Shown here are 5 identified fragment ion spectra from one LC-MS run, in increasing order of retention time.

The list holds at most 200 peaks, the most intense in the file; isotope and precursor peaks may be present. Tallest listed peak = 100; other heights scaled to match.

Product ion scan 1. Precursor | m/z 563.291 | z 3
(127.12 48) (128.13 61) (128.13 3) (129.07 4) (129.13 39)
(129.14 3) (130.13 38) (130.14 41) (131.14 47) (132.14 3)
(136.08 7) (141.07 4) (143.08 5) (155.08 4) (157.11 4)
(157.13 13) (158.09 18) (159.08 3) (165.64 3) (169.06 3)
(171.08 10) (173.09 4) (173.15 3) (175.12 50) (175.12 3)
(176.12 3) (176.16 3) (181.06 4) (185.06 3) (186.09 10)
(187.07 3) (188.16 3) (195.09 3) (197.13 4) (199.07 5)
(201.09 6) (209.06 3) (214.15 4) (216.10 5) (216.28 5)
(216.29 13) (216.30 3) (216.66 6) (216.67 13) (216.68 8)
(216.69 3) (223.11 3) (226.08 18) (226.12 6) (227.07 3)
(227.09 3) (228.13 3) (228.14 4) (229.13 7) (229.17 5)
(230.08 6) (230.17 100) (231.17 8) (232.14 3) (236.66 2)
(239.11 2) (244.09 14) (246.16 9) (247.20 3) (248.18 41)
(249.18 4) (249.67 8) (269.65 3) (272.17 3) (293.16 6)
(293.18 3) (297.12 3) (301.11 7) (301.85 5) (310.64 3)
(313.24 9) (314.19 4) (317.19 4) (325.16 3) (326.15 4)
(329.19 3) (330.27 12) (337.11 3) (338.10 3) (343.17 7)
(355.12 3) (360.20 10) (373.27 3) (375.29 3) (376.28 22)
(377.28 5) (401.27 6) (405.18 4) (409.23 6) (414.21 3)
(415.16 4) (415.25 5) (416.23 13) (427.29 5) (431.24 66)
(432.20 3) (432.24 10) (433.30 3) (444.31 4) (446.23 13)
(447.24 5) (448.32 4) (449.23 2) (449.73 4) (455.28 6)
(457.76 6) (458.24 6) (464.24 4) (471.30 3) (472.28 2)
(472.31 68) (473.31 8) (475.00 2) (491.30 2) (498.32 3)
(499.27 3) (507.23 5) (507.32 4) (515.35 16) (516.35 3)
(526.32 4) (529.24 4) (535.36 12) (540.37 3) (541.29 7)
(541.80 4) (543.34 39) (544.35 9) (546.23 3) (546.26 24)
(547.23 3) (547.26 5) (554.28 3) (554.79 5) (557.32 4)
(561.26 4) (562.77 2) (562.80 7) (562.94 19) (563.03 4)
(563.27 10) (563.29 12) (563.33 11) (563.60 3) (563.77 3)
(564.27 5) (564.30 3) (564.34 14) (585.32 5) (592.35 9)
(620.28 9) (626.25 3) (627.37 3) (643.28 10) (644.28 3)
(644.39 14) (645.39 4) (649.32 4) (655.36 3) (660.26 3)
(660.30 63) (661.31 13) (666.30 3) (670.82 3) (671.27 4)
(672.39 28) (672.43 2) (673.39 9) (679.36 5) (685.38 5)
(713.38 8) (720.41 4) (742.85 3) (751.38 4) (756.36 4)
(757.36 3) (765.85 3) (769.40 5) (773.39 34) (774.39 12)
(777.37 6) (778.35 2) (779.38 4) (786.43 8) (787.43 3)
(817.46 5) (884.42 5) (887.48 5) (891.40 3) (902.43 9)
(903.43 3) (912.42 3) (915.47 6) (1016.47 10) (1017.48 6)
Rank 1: K[+229.1629]NAENELNDANAR - probable; else [+229.1629]-KNAENELNDANAR - unlikely
The peaks do not settle the modification site.
Elemental formula: C65[13C]4H115N22[15N]O26 | Calculated mass: 1686.8488 Da | Cleavages seen: 11 of 12 | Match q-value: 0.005 | Precursor neutral mass: 1686.851 Da
Matched peaks (top candidate):
175.12	y1
246.16	y2
360.20	y3
431.24	y4
546.26	y5
660.30	y6
773.39	y7
902.43	y8
1016.47	y9
472.31	b2
236.66	b2^2+
543.34	b3
272.17	b3^2+
672.39	b4
786.43	b5
915.47	b6
458.24	b6^2+
157.11	y1-H2O
158.09	y1-NH3
229.13	y2-NH3
343.17	y3-NH3
414.21	y4-NH3
529.24	y5-NH3
643.28	y6-NH3
756.36	y7-NH3
884.42	y8-H2O
455.28	b2-NH3
228.14	b2-NH3^2+
526.32	b3-NH3
655.36	b4-NH3
769.40	b5-NH3
449.23	b6-H2O^2+
449.73	b6-NH3^2+
330.27	a1
444.31	a2
515.35	a3
644.39	a4
887.48	a6
159.08	int DA-CO
173.09	int AE-CO
186.09	int NA
187.07	int DA
201.09	int AE
216.10	int EN-CO
226.08	int EN-H2O
228.13	int LN
230.08	int ND
244.09	int EN
301.11	int NDA
415.16	int NDAN
230.17	tag ion
127.12	reporter
128.13	reporter
128.13	reporter
129.13	reporter
129.14	reporter
130.13	reporter
130.14	reporter
131.14	reporter
132.14	reporter 13C
176.12	y1 13C
227.09	int EN-H2O 13C
231.17	tag ion 13C
432.24	y4 13C
473.31	b2 13C
516.35	a3 13C
544.35	b3 13C
547.26	y5 13C
644.28	y6-NH3 13C
645.39	a4 13C
661.31	y6 13C
673.39	b4 13C
757.36	y7-NH3 13C
774.39	y7 13C
787.43	b5 13C
903.43	y8 13C
1017.48	y9 13C

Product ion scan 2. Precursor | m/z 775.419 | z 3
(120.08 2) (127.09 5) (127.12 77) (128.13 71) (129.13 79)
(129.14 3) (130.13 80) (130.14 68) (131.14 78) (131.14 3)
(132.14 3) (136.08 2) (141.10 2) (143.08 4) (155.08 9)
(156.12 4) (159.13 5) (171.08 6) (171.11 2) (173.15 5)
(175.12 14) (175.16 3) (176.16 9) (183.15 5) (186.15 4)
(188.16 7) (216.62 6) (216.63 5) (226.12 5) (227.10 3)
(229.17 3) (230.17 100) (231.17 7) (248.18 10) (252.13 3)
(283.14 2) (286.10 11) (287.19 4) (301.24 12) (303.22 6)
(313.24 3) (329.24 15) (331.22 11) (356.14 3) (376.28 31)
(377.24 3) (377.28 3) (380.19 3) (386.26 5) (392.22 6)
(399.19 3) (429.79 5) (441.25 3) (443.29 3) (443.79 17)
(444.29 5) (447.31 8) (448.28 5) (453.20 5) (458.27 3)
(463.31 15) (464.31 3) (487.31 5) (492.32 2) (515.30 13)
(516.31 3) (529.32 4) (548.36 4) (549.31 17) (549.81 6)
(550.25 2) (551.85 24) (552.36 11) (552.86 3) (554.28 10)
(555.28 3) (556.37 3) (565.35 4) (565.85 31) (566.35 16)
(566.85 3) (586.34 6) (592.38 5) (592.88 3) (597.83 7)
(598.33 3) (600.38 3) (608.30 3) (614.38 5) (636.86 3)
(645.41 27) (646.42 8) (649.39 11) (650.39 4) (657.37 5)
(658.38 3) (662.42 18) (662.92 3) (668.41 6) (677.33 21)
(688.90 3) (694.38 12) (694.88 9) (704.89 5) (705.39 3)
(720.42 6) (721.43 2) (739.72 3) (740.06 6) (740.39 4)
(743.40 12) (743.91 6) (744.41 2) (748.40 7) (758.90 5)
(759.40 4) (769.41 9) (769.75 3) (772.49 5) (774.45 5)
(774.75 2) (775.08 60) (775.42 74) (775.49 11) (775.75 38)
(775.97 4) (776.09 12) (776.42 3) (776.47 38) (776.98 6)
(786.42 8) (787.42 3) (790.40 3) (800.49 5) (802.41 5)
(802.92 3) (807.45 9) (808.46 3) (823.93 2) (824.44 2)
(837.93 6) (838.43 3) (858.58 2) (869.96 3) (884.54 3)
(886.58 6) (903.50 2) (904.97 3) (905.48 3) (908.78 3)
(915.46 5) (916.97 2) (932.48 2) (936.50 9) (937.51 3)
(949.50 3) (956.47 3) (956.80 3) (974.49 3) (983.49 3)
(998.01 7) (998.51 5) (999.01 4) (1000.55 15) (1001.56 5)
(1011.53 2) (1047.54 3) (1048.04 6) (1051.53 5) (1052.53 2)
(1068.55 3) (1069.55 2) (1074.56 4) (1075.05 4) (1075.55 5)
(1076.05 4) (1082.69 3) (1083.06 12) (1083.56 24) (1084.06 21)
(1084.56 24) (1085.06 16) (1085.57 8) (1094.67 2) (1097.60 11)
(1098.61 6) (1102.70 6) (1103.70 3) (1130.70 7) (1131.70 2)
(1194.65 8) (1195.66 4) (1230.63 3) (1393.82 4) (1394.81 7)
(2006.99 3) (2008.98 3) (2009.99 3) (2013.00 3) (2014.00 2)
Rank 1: [+229.1629]-VGEAAEEK[+229.1629]DESAWSK[+229.1629] as its M+1 isotope - confident
Elemental formula: C93[13C]12H166N21[15N]3O34 | Calculated mass: 2322.2312 Da | Cleavages seen: 14 of 14 | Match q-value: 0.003 | Precursor neutral mass: 2323.235 Da (M+1 peak)
Matched peaks:
376.28	y1
463.31	y2
649.39	y3
720.42	y4
807.45	y5
936.50	y6
1051.53	y7
704.89	y8^2+
769.41	y9^2+
904.97	y12^2+
998.01	y14^2+
329.24	b1
386.26	b2
515.30	b3
586.34	b4
657.37	b5
786.42	b6
915.46	b7
636.86	b8^2+
694.38	b9^2+
758.90	b10^2+
802.41	b11^2+
837.93	b12^2+
974.49	b14^2+
301.24	a1
487.31	a3
775.08	precursor^3+
230.17	tag ion
127.12	reporter
128.13	reporter
129.13	reporter
129.14	reporter
130.13	reporter
130.14	reporter
131.14	reporter
131.14	reporter
132.14	reporter 13C
231.17	tag ion 13C
377.28	y1 13C
464.31	y2 13C
516.31	b3 13C
650.39	y3 13C
658.38	b5 13C
694.88	b9^2+ 13C
705.39	y8^2+ 13C
721.43	y4 13C
759.40	b10^2+ 13C
775.42	precursor^3+ 13C
775.75	precursor^3+ 13C2
776.09	precursor^3+ 13C3
787.42	b6 13C
802.92	b11^2+ 13C
808.46	y5 13C
838.43	b12^2+ 13C
905.48	y12^2+ 13C
937.51	y6 13C
998.51	y14^2+ 13C
999.01	y14^2+ 13C2
1052.53	y7 13C

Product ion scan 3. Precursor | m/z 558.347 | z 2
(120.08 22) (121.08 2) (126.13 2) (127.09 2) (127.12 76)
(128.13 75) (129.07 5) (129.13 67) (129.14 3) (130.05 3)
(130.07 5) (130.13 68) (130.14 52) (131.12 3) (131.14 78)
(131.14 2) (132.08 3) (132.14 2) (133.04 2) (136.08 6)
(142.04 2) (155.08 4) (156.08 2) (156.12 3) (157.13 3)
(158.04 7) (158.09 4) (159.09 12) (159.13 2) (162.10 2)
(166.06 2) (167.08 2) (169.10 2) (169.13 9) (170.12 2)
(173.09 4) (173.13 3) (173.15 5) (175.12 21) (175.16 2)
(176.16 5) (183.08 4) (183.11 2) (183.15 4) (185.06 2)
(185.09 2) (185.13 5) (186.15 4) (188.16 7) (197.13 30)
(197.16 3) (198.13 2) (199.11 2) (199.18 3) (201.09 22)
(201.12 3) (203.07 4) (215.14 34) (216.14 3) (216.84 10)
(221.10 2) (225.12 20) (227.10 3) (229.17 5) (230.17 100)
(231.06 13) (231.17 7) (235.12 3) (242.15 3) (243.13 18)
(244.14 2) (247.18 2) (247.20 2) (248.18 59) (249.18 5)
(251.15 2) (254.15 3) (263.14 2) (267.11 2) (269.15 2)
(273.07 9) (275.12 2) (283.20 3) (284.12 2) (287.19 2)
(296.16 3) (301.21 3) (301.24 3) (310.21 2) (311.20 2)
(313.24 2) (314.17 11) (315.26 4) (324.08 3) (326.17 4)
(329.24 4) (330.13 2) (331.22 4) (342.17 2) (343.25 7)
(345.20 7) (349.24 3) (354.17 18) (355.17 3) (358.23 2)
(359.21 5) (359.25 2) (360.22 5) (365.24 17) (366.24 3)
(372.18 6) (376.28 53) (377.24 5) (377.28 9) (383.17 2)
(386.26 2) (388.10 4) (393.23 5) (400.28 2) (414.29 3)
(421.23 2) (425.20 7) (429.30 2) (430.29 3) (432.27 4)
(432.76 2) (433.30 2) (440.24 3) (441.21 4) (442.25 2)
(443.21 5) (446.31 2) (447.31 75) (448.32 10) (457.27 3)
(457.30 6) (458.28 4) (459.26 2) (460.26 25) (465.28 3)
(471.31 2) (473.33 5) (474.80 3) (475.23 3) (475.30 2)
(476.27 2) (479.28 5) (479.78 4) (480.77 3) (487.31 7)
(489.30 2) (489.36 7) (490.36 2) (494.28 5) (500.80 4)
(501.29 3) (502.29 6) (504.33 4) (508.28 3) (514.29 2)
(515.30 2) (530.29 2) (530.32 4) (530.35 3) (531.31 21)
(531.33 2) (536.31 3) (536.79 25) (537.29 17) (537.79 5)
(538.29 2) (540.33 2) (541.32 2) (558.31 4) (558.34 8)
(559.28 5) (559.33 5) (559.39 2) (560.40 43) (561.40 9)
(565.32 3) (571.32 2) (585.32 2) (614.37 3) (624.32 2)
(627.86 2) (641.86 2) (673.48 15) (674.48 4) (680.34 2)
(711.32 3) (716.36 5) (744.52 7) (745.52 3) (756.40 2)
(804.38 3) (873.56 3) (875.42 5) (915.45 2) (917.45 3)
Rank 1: EIEALIAK[+229.1629] - confident
Elemental formula: C48[13C]4H91N10[15N]O15 | Calculated mass: 1114.6801 Da | Cleavages seen: 6 of 7 | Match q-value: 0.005 | Precursor neutral mass: 1114.679 Da
Matched peaks:
376.28	y1
447.31	y2
560.40	y3
673.48	y4
744.52	y5
873.56	y6
243.13	b2
372.18	b3
443.21	b4
359.25	y1-NH3
429.30	y2-H2O
430.29	y2-NH3
225.12	b2-H2O
354.17	b3-H2O
425.20	b4-H2O
215.14	a2
558.34	precursor^2+
296.16	int IEA-H2O
314.17	int IEA
230.17	tag ion
126.13	reporter
127.12	reporter
128.13	reporter
129.13	reporter
129.14	reporter
130.13	reporter
130.14	reporter
131.14	reporter
131.14	reporter
132.14	reporter 13C
216.14	a2 13C
231.17	tag ion 13C
244.14	b2 13C
355.17	b3-H2O 13C
377.28	y1 13C
448.32	y2 13C
561.40	y3 13C
674.48	y4 13C
745.52	y5 13C

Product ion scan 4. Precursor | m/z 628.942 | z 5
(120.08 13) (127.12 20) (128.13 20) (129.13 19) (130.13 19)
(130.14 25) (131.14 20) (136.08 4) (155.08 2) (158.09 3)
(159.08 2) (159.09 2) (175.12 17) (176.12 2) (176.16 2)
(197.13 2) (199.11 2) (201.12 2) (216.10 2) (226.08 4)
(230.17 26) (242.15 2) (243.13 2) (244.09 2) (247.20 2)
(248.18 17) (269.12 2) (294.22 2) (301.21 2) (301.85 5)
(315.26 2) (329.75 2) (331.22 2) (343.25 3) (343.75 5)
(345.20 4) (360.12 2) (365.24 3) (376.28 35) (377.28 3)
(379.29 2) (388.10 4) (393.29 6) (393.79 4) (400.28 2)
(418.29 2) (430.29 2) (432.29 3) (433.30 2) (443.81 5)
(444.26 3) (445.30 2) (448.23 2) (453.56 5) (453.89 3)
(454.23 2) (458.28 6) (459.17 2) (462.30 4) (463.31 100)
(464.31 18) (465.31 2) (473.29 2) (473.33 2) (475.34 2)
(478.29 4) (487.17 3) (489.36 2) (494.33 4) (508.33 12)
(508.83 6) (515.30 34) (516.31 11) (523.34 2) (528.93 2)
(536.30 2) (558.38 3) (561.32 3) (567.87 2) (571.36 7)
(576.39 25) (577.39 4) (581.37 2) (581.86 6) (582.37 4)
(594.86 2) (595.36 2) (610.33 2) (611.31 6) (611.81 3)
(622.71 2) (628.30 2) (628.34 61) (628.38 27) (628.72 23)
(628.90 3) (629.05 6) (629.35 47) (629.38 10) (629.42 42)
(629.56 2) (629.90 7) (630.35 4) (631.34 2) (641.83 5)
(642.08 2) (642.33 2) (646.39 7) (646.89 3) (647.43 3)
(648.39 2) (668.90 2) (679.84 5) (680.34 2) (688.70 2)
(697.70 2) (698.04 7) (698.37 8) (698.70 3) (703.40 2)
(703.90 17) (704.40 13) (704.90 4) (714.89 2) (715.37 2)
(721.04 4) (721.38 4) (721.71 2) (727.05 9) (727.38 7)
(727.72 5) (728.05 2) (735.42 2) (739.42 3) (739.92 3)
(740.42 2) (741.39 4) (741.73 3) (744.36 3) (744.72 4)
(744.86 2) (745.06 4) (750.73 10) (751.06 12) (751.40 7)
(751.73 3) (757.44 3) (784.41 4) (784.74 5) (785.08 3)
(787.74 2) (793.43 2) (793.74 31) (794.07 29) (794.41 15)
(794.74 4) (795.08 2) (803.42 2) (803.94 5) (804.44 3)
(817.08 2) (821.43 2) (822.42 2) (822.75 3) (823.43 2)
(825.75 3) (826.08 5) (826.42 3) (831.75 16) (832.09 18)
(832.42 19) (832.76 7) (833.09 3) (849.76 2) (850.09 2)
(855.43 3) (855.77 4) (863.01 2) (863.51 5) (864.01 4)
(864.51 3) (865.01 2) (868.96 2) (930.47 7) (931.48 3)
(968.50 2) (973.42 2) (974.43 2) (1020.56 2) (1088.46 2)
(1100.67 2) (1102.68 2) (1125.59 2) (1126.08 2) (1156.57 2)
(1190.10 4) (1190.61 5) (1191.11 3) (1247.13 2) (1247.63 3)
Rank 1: [+229.1629]-K[+229.1629]VVTEFEDAEERAESAENALSK[+229.1629] as its M+1 isotope - confident
Elemental formula: C127[13C]12H226N31[15N]3O47 | Calculated mass: 3138.6653 Da | Cleavages seen: 18 of 21 | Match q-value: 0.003 | Precursor neutral mass: 3139.674 Da (M+1 peak)
Matched peaks:
376.28	y1
463.31	y2
576.39	y3
647.43	y4
294.22	b1^2+
343.75	b2^2+
393.29	b3^2+
443.81	b4^2+
508.33	b5^2+
581.86	b6^2+
646.39	b7^2+
703.90	b8^2+
739.42	b9^2+
803.94	b10^2+
698.04	b14^3+
727.05	b15^3+
1125.59	b16^2+
750.73	b16^3+
1190.10	b17^2+
793.74	b17^3+
1247.13	b18^2+
831.75	b18^3+
855.43	b19^3+
445.30	y2-H2O
558.38	y3-H2O
629.42	y4-H2O
159.08	int SA
201.12	int VT
216.10	int EN-CO
226.08	int EN-H2O
244.09	int EN
120.08	imm F
230.17	tag ion
127.12	reporter
128.13	reporter
129.13	reporter
130.13	reporter
130.14	reporter
131.14	reporter
377.28	y1 13C
393.79	b3^2+ 13C
464.31	y2 13C
465.31	y2 13C2
508.83	b5^2+ 13C
577.39	y3 13C
582.37	b6^2+ 13C
646.89	b7^2+ 13C
698.37	b14^3+ 13C
698.70	b14^3+ 13C2
704.40	b8^2+ 13C
704.90	b8^2+ 13C2
727.38	b15^3+ 13C
727.72	b15^3+ 13C2
728.05	b15^3+ 13C3
739.92	b9^2+ 13C
740.42	b9^2+ 13C2
751.06	b16^3+ 13C
751.40	b16^3+ 13C2
751.73	b16^3+ 13C3
794.07	b17^3+ 13C
794.41	b17^3+ 13C2
794.74	b17^3+ 13C3
804.44	b10^2+ 13C
832.09	b18^3+ 13C
832.42	b18^3+ 13C2
832.76	b18^3+ 13C3
855.77	b19^3+ 13C
1126.08	b16^2+ 13C
1190.61	b17^2+ 13C
1191.11	b17^2+ 13C2
1247.63	b18^2+ 13C

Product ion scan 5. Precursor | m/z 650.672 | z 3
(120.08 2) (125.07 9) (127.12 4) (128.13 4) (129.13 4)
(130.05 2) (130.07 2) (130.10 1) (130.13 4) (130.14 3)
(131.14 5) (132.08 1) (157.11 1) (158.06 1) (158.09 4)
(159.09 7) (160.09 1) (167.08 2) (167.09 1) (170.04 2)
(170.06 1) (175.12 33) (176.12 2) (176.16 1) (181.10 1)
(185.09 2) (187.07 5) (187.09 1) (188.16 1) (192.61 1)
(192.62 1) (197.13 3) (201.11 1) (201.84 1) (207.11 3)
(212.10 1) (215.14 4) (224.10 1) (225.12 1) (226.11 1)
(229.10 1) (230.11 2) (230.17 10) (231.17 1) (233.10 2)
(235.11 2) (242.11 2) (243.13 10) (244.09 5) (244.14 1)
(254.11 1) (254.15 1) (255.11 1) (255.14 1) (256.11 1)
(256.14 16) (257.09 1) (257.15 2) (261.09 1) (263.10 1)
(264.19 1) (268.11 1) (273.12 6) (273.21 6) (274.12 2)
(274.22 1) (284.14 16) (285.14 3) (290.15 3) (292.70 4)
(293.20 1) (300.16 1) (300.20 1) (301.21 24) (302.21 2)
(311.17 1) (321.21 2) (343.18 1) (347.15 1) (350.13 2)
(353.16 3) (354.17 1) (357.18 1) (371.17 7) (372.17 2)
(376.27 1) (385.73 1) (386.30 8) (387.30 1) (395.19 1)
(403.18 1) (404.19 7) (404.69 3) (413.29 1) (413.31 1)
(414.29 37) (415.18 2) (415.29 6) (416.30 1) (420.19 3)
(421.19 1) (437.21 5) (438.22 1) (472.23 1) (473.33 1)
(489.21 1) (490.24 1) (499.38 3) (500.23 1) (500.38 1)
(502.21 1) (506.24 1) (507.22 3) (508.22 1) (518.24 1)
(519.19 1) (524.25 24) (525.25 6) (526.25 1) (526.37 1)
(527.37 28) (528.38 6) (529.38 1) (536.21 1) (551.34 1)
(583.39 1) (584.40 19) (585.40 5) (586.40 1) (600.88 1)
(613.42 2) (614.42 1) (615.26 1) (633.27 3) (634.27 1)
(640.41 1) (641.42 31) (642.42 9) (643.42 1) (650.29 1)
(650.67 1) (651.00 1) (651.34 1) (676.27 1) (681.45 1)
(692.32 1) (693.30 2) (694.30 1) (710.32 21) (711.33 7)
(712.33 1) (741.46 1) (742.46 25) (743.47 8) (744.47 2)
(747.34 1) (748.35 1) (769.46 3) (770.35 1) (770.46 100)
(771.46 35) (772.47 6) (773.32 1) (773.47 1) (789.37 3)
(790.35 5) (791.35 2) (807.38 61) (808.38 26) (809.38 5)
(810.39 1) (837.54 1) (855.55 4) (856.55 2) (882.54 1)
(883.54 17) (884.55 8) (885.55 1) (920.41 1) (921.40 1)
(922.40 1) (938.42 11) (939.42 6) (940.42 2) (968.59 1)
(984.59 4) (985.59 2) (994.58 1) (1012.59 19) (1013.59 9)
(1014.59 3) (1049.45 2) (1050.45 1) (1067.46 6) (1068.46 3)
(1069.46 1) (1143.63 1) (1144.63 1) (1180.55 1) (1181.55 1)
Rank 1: [+229.1629]-AILGGELEMPWSFDR - confident
Elemental formula: C86[13C]4H137N20[15N]O25S | Calculated mass: 1948.9920 Da | Cleavages seen: 14 of 14 | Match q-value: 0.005 | Precursor neutral mass: 1948.994 Da | Termini: one end was not made by the enzyme
Matched peaks:
175.12	y1
290.15	y2
437.21	y3
524.25	y4
710.32	y5
807.38	y6
404.19	y6^2+
938.42	y7
1067.46	y8
1180.55	y9
301.21	b1
414.29	b2
527.37	b3
584.40	b4
641.42	b5
770.46	b6
883.54	b7
1012.59	b8
1143.63	b9
157.11	y1-H2O
158.09	y1-NH3
273.12	y2-NH3
420.19	y3-NH3
506.24	y4-H2O
507.22	y4-NH3
254.11	y4-NH3^2+
692.32	y5-H2O
693.30	y5-NH3
347.15	y5-NH3^2+
789.37	y6-H2O
790.35	y6-NH3
395.19	y6-H2O^2+
920.41	y7-H2O
1049.45	y8-H2O
994.58	b8-H2O
273.21	a1
386.30	a2
499.38	a3
613.42	a5
742.46	a6
855.55	a7
984.59	a8
650.67	precursor^3+
187.07	int GE
201.11	int MP-CO
207.11	int SF-CO
215.14	int EL-CO
225.12	int EL-H2O
229.10	int MP
233.10	int EM-CO
235.11	int SF
243.13	int EL
244.09	int GGE
256.11	int WS-H2O
256.14	int PW-CO
261.09	int EM
263.10	int FD
274.12	int WS
284.14	int PW
300.16	int GEL
350.13	int SFD
353.16	int PWS-H2O
354.17	int ELE-H2O
357.18	int LGGE
371.17	int PWS
372.17	int ELE
415.18	int MPW
502.21	int MPWS
518.24	int PWSF
536.21	int WSFD
633.27	int PWSFD
120.08	imm F
159.09	imm W
230.17	tag ion
127.12	reporter
128.13	reporter
129.13	reporter
130.13	reporter
130.14	reporter
131.14	reporter
160.09	imm W 13C
176.12	y1 13C
231.17	tag ion 13C
244.14	int EL 13C
257.15	int PW-CO 13C
274.22	a1 13C
285.14	int PW 13C
302.21	b1 13C
387.30	a2 13C
404.69	y6^2+ 13C
415.29	b2 13C
416.30	b2 13C2
421.19	y3-NH3 13C
438.22	y3 13C
500.38	a3 13C
508.22	y4-NH3 13C
525.25	y4 13C
526.25	y4 13C2
528.38	b3 13C
529.38	b3 13C2
585.40	b4 13C
586.40	b4 13C2
614.42	a5 13C
634.27	int PWSFD 13C
642.42	b5 13C
643.42	b5 13C2
651.00	precursor^3+ 13C
651.34	precursor^3+ 13C2
694.30	y5-NH3 13C
711.33	y5 13C
712.33	y5 13C2
743.47	a6 13C
744.47	a6 13C2
771.46	b6 13C
772.47	b6 13C2
773.47	b6 13C3
791.35	y6-NH3 13C
808.38	y6 13C
809.38	y6 13C2
810.39	y6 13C3
856.55	a7 13C
884.55	b7 13C
885.55	b7 13C2
939.42	y7 13C
940.42	y7 13C2
985.59	a8 13C
1013.59	b8 13C
1014.59	b8 13C2
1050.45	y8-H2O 13C
1068.46	y8 13C
1069.46	y8 13C2
1144.63	b9 13C
1181.55	y9 13C

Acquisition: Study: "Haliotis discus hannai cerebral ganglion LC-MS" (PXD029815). Sample origin: Haliotis discus hannai. Sample conditions: run type: fraction series; material: cerebral ganglion; time of day: 00:00 (group D) and 12:00 (group L) mixed in TMT set. Enzyme: trypsin. Instrument = LTQ FT; fragmentation = HCD.